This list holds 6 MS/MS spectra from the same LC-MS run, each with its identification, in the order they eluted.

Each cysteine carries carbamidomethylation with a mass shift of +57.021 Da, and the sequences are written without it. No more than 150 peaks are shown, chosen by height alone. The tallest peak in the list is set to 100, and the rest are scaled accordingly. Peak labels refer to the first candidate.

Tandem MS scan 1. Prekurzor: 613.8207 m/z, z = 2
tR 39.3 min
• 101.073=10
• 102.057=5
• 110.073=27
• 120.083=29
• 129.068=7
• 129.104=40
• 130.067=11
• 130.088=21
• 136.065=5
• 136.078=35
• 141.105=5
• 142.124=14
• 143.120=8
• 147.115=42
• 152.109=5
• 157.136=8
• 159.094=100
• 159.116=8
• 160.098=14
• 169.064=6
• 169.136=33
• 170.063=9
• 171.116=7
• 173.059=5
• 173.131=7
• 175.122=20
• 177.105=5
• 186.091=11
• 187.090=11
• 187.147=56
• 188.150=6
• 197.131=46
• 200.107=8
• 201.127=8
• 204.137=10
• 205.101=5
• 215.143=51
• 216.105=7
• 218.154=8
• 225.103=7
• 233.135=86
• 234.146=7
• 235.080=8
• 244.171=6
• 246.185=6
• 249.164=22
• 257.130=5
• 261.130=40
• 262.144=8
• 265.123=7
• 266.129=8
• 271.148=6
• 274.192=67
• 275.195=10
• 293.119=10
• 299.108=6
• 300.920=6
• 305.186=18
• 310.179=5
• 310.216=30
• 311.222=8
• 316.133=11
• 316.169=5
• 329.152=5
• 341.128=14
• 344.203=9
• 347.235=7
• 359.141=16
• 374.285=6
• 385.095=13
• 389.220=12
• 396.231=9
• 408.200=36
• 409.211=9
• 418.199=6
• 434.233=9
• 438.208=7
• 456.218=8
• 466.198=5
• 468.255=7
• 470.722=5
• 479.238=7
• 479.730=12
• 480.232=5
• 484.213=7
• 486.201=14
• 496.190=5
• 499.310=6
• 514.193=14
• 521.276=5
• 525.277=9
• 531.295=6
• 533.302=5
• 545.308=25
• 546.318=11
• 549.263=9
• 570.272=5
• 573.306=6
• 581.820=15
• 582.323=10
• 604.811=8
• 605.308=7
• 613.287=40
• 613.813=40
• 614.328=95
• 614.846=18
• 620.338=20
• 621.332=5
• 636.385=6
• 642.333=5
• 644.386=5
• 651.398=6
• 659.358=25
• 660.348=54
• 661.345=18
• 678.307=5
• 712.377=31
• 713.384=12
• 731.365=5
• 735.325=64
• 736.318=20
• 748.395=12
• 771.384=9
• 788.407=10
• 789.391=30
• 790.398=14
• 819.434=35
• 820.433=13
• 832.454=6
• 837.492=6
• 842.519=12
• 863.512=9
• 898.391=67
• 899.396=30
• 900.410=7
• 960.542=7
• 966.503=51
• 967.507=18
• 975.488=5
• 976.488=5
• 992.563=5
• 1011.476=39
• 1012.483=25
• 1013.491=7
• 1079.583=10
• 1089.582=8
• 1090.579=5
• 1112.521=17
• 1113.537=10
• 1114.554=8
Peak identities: y_1 = 147.115, y_2 = 246.185, y_3 = 347.235, y_5 = 533.302, y_6 = 620.338, y_7 = 748.395, y_8 = 819.434, y_9 = 966.503, y_10 = 1079.583, b_2 = 261.130, b_3 = 408.200, b_4 = 479.238, y_1-H2O = 129.104, y_1-NH3 = 130.088, y_7-NH3 = 731.365, y_10-H2O 2+ = 531.295, b_2-CH4SO = 197.131, b_3-CH4SO = 344.203, a_2 = 233.135, precursor-CH4SO 2+ = 581.820, precursor-H2O 2+ = 604.811, precursor 2+ = 613.813, Imm-Q = 101.073, Imm-F = 120.083, precursor-CH4SO 2+ isotope = 582.323, precursor-H2O 2+ isotope = 605.308, y_8 isotope = 820.433, y_9 isotope = 967.507
First choice: M(ox)LFAQSADTVK
Confidence in the match: 0.99
Also possible: -
Probable co-eluting peptide: ITLYGEDEASK [z=2] - b_2 = 215.143, y_3 = 305.186, y_4 = 434.233, y_5 = 549.263, y_6 = 678.307, y_7 = 735.325, y_8 = 898.391, y_9 = 1011.476, y_10 = 1112.521

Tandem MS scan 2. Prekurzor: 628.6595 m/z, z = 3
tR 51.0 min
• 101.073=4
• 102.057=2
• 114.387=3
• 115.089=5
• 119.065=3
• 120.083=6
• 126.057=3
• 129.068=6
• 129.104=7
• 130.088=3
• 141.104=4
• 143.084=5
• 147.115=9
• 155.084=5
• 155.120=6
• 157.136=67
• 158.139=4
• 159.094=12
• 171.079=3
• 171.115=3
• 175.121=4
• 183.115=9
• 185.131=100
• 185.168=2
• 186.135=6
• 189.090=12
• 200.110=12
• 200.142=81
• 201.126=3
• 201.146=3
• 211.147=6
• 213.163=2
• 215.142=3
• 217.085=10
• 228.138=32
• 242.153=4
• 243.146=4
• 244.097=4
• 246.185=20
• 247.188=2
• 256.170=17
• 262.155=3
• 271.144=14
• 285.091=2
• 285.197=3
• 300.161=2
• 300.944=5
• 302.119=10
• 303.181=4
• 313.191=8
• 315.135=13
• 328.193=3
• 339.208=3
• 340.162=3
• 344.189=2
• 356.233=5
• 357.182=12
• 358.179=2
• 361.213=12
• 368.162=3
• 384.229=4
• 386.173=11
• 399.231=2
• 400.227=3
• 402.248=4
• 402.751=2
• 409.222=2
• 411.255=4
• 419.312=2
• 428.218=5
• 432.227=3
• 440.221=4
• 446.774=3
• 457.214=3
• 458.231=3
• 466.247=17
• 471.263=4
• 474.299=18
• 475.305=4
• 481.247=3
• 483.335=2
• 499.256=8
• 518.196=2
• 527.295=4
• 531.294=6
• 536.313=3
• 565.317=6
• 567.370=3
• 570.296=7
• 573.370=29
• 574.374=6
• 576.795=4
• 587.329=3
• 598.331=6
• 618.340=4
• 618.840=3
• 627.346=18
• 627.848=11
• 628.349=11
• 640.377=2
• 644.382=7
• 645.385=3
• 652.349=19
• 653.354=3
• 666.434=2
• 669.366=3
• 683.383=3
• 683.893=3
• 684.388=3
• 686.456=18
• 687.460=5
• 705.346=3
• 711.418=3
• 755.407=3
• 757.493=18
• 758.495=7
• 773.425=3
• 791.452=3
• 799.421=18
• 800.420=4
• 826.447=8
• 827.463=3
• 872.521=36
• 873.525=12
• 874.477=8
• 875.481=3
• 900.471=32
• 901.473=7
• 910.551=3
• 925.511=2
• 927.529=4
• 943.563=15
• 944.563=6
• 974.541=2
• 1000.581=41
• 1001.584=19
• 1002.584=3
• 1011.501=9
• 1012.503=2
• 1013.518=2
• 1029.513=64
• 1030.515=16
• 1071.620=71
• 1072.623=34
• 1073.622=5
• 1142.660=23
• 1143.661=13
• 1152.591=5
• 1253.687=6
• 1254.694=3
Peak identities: y_1 = 147.115, y_2 = 246.185, y_5 = 567.370, y_6 = 666.434, y_8 = 927.529, y_11 = 1253.687, y_12 2+ = 683.893, b_2 = 217.085, b_4 = 518.196, y_1-H2O = 129.104, y_1-NH3 = 130.088, y_11-H2O 2+ = 618.340, a_2 = 189.090, Imm-Q = 101.073, Imm-E = 102.057, Imm-W = 159.094, y_2 isotope = 247.188, y_11-H2O 2+ isotope = 618.840, y_11 isotope = 1254.694
First choice: SEWDIPTQTCVLAHVK
Confidence in the match: 0.90
Also possible: -
Probable co-eluting peptide: IAAGADAIVLDVK [z=2] - b_2 = 185.131, b_3 = 256.170, b_4 = 313.191, y_3 = 361.213, b_5 = 384.229, y_4 = 474.299, b_6 = 499.256, b_7 = 570.296, y_5 = 573.370, b_8 = 683.383, y_6 = 686.456, y_7 = 757.493, y_8 = 872.521, y_9 = 943.563, y_10 = 1000.581, y_11 = 1071.620, y_12 = 1142.660

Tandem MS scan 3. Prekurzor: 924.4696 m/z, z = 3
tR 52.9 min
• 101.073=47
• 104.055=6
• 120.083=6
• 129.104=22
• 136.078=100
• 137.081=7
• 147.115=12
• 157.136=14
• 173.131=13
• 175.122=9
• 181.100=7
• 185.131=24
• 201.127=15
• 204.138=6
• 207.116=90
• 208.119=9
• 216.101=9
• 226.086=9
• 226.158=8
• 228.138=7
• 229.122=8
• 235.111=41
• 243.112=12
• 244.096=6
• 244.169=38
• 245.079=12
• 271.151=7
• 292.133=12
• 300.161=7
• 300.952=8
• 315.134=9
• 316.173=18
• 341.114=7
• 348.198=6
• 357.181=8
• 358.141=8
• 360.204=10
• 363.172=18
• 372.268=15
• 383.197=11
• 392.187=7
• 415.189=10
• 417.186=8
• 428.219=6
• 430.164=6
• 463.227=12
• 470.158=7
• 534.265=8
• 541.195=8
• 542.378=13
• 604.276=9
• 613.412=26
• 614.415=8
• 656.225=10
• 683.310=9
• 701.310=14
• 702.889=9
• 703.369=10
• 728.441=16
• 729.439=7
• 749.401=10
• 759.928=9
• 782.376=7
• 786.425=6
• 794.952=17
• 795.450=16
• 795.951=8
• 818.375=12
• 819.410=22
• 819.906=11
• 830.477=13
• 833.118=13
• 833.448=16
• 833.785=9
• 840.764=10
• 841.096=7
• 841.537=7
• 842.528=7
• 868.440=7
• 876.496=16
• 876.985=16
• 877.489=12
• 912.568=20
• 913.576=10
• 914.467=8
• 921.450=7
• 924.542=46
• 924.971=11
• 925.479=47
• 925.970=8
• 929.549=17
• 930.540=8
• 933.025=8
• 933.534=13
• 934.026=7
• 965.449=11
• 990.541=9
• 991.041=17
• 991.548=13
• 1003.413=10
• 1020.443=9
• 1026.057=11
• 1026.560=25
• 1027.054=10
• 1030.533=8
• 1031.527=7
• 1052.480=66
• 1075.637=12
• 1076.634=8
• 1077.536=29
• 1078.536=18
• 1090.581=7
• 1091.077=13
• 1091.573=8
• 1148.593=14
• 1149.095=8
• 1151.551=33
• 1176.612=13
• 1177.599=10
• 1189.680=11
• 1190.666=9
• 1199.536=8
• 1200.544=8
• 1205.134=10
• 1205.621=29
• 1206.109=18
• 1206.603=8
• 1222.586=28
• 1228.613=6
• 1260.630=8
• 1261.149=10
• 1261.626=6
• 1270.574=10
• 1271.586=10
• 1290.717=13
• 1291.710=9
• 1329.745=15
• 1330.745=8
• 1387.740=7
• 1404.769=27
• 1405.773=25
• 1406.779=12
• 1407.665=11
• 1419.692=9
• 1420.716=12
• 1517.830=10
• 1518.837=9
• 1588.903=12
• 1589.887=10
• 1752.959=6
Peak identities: y_1 = 147.115, y_2 = 244.169, y_3 = 372.268, y_5 = 542.378, y_6 = 613.412, y_7 = 728.441, y_9 = 912.568, y_10 = 1075.637, y_11 = 1189.680, y_12 = 1290.717, y_13 = 1404.769, y_13 2+ = 702.889, y_15 = 1588.903, y_15 2+ = 794.952, y_17 2+ = 933.025, y_18 2+ = 990.541, y_19 2+ = 1026.057, y_20 2+ = 1090.581, b_2 = 235.111, b_3 = 363.172, b_9 = 1020.443, y_1-H2O = 129.104, y_2-H2O = 226.158, y_13-NH3 = 1387.740, y_23-NH3 2+ = 1260.630, b_9-NH3 = 1003.413, a_2 = 207.116, int(DAG) = 244.096, int(ADL) = 300.161, int(LYA) = 348.198, int(LDAG) = 357.181, int(QND) = 358.141, int(DLY) = 392.187, int(NDEA) = 430.164, int(ADLY) = 463.227, Imm-Q = 101.073, Imm-Y = 136.078, Imm-Y isotope = 137.081, a_2 isotope = 208.119, y_6 isotope = 614.415, y_7 isotope = 729.439, y_15 2+ isotope = 795.450, y_15 2+ 2nd isotope = 795.951, y_9 isotope = 913.576, y_17 2+ isotope = 933.534, y_18 2+ isotope = 991.041, y_18 2+ 2nd isotope = 991.548, y_19 2+ isotope = 1026.560, y_19 2+ 2nd isotope = 1027.054, y_10 isotope = 1076.634, y_20 2+ isotope = 1091.077, y_20 2+ 2nd isotope = 1091.573, y_12 isotope = 1291.710, y_13 isotope = 1405.773, y_13 2nd isotope = 1406.779
First choice: AYQNDEADLYAINTNYALDAGLKPK
Confidence in the match: 0.99
Also possible: -

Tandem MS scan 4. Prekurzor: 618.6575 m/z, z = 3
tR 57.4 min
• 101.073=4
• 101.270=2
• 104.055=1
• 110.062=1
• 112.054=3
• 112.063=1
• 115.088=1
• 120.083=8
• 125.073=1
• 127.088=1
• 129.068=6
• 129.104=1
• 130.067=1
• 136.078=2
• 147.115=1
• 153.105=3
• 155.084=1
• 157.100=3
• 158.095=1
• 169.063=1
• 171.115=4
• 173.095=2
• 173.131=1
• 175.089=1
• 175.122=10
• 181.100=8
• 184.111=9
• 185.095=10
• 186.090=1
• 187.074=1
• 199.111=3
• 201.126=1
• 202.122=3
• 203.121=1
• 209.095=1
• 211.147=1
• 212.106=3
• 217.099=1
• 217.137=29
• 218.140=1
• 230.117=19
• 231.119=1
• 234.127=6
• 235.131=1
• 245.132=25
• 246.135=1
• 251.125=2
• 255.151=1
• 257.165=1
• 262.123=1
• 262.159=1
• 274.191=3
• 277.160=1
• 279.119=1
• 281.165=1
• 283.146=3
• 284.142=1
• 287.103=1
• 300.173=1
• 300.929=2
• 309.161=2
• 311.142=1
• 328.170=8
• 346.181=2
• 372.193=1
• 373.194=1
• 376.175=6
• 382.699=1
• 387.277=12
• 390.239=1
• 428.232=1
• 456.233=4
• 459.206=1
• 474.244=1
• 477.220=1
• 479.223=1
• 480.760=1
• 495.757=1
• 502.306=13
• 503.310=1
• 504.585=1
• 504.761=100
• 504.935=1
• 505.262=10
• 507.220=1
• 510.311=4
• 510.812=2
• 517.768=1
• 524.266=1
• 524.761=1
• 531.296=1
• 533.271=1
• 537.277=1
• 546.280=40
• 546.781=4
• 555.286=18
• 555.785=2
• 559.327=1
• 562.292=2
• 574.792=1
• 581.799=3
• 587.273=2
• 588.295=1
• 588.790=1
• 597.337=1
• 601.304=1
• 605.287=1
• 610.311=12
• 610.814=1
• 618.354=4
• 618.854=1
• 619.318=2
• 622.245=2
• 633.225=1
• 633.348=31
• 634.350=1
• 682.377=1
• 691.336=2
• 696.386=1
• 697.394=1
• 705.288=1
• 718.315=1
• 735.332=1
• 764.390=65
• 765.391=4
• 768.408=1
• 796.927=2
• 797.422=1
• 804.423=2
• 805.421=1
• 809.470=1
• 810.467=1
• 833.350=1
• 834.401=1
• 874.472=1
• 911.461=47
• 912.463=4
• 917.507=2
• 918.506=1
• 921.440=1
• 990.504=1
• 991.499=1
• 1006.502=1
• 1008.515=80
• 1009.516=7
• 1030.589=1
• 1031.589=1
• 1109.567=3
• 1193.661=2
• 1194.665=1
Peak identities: y_1 = 147.115, y_3 = 390.239, y_5 = 562.292, y_6 = 691.336, y_7 = 804.423, y_8 = 917.507, y_9 = 1030.589, y_10 = 1193.661, y_10 2+ = 597.337, y_14 2+ = 768.408, y_15 2+ = 796.927, b_2 = 262.123, y_1-H2O = 129.104, a_2 = 234.127, Imm-F = 120.083, Imm-Y = 136.078, a_2 isotope = 235.131, y_15 2+ isotope = 797.422, y_7 isotope = 805.421, y_8 isotope = 918.506, y_9 isotope = 1031.589, y_10 isotope = 1194.665
First choice: NFGGDGIYLLLEGDKDK
Confidence in the match: 0.90
Also possible: -

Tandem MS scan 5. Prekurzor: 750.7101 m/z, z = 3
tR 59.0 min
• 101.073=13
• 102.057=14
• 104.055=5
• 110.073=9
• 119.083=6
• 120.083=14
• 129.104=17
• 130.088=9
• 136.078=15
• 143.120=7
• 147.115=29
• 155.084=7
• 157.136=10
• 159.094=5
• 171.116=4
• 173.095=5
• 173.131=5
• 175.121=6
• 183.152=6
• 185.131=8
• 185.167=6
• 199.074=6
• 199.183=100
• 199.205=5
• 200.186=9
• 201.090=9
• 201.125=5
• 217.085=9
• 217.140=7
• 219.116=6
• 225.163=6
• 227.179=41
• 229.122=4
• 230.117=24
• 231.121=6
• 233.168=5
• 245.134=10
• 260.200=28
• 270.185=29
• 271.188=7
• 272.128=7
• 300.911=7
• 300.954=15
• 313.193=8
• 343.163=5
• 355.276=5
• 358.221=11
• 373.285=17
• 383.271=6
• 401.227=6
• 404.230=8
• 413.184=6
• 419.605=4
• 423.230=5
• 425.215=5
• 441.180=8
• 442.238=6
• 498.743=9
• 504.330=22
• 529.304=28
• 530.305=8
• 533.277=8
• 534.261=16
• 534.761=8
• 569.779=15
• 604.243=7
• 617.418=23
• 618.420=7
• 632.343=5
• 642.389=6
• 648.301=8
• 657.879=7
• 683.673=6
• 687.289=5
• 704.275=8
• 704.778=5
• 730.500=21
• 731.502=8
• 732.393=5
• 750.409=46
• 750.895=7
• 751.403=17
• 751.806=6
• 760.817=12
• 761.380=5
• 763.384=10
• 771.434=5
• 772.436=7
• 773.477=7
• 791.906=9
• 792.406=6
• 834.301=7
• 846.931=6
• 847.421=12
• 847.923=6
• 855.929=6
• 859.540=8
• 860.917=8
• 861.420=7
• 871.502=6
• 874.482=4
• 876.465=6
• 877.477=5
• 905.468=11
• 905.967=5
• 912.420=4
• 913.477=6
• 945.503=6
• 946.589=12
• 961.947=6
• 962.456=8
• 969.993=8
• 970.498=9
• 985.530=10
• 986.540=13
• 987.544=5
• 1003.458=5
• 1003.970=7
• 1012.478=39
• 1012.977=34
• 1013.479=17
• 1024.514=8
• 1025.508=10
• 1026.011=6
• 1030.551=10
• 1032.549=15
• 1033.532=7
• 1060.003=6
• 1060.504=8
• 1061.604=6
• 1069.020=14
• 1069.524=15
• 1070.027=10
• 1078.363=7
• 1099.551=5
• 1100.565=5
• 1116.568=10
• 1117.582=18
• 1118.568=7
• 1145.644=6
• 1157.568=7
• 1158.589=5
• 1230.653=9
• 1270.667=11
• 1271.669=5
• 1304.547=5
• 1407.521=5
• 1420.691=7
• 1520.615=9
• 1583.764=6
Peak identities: y_1 = 147.115, y_2 = 260.200, y_3 = 373.285, y_4 = 504.330, y_5 = 617.418, y_6 = 730.500, y_7 = 859.540, y_8 = 946.589, y_9 = 1061.604, y_12 = 1420.691, y_13 = 1583.764, y_14 2+ = 860.917, y_16 2+ = 961.947, y_17 2+ = 1012.478, y_18 2+ = 1069.020, b_2 = 227.179, b_11 = 1304.547, b_13 = 1520.615, b_13 2+ = 760.817, y_1-H2O = 129.104, y_1-NH3 = 130.088, y_3-H2O = 355.276, y_17-H2O 2+ = 1003.458, y_17-NH3 2+ = 1003.970, y_18-H2O 2+ = 1060.003, b_12-H2O 2+ = 687.289, a_2 = 199.183, int(LLM) = 358.221, int(TSDH) = 441.180, Imm-E = 102.057, Imm-M = 104.055, Imm-H = 110.073, Imm-Y = 136.078, a_2 isotope = 200.186, y_5 isotope = 618.420, y_6 isotope = 731.502, y_14 2+ isotope = 861.420, y_16 2+ isotope = 962.456, y_17 2+ isotope = 1012.977, y_17 2+ 2nd isotope = 1013.479, y_18-H2O 2+ isotope = 1060.504, y_18 2+ isotope = 1069.524, y_18 2+ 2nd isotope = 1070.027
First choice: ILTSDHYDDEDSELLMILK
Confidence in the match: 0.99
Also possible: -
Probable co-eluting peptide: LGVIMDVELPGVEK [z=2] - b_2 = 171.116, b_3 = 270.185, b_4 = 383.271, y_5 = 529.304, y_6 = 642.389, y_7 = 771.434, y_9 = 985.530, y_10 = 1116.568

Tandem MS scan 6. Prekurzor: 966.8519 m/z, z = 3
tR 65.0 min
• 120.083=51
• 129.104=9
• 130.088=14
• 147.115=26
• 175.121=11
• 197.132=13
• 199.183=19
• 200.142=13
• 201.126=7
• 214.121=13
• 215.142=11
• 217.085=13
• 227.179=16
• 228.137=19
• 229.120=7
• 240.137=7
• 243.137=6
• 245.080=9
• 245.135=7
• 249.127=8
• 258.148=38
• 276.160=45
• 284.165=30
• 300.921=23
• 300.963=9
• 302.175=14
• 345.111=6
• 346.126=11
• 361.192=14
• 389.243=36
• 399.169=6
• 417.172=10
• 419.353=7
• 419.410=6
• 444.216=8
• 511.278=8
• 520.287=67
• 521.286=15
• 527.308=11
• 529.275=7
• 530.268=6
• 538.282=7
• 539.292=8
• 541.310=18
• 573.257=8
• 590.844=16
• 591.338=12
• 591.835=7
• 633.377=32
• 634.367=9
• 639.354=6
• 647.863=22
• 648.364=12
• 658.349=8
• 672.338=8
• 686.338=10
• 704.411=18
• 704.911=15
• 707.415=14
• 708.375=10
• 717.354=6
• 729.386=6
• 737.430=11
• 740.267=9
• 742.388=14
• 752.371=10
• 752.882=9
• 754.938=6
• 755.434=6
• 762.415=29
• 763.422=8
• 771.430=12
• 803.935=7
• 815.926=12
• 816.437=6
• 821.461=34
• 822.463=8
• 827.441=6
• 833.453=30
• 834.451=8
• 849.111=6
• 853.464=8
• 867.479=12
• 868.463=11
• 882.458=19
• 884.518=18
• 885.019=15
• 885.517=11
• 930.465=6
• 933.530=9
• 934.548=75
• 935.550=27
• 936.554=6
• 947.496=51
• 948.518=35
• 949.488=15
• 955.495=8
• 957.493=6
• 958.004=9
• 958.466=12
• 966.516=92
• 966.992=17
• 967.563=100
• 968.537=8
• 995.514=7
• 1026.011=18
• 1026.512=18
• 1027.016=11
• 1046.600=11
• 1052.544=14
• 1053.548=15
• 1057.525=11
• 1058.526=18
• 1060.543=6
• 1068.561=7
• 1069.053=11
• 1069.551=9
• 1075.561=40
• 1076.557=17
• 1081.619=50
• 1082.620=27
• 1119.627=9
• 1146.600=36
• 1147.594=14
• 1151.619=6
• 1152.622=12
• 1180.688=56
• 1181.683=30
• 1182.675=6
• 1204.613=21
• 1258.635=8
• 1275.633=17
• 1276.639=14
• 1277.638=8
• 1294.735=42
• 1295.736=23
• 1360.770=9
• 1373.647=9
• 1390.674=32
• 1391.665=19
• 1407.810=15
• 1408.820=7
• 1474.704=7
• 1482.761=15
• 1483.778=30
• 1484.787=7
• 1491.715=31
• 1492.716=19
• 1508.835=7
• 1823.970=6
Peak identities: y_1 = 147.115, y_2 = 276.160, y_3 = 389.243, y_4 = 520.287, y_5 = 633.377, y_6 = 762.415, y_7 = 833.453, y_8 = 947.496, y_9 = 1075.561, y_9 2+ = 538.282, y_10 = 1146.600, y_11 = 1275.633, y_12 = 1390.674, y_13 = 1491.715, b_2 = 227.179, b_6 = 707.415, b_7 = 821.461, b_8 = 934.548, b_9 = 1081.619, b_9 2+ = 541.310, b_10 = 1180.688, b_10 2+ = 590.844, b_11 = 1294.735, b_11 2+ = 647.863, b_12 = 1407.810, b_12 2+ = 704.411, b_13 2+ = 754.938, b_16 = 1823.970, b_19 2+ = 1069.053, y_1-H2O = 129.104, y_1-NH3 = 130.088, y_2-H2O = 258.148, y_8-NH3 = 930.465, y_9-NH3 = 1058.526, y_9-H2O 2+ = 529.275, y_12-NH3 = 1373.647, y_13-NH3 = 1474.704, b_11-NH3 2+ = 639.354, b_14-NH3 2+ = 803.935, b_15-NH3 2+ = 868.463, b_19-NH3 2+ = 1060.543, a_2 = 199.183, int(LT-H2O) = 197.132, int(LN-CO) = 200.142, int(VN) = 214.121, int(LT) = 215.142, int(TD) = 217.085, int(LN) = 228.137, int(EI) = 243.137, int(DE) = 245.080, int(IM) = 245.135, int(TDE) = 346.126, int(FVN) = 361.192, int(NLTD) = 444.216, Imm-F = 120.083, y_4 isotope = 521.286, b_11 2+ isotope = 648.364, b_12 2+ isotope = 704.911, b_13 2+ isotope = 755.434, y_6 isotope = 763.422, b_7 isotope = 822.463, y_7 isotope = 834.451, b_8 isotope = 935.550, b_8 2nd isotope = 936.554, b_19 2+ isotope = 1069.551, y_9 isotope = 1076.557, b_9 isotope = 1082.620, y_10 isotope = 1147.594, b_10 isotope = 1181.683, y_11 isotope = 1276.639, y_11 2nd isotope = 1277.638, b_11 isotope = 1295.736, b_12 isotope = 1408.820, y_13 isotope = 1492.716
First choice: ILTEHLNIFVNLTDEAQNAEIMIEK
Confidence in the match: 0.99
Also possible: -

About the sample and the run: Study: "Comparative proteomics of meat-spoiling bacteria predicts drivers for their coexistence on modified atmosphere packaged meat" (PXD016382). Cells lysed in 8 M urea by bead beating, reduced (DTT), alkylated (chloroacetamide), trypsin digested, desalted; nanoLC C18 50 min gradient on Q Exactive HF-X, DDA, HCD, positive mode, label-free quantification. Recorded for this sample: material: bacterial cells; medium: meat simulation medium; time: exponential growth phase. The proteins were cleaved with trypsin. MS2 spectra: HCD, acquired on Q Exactive HF-X.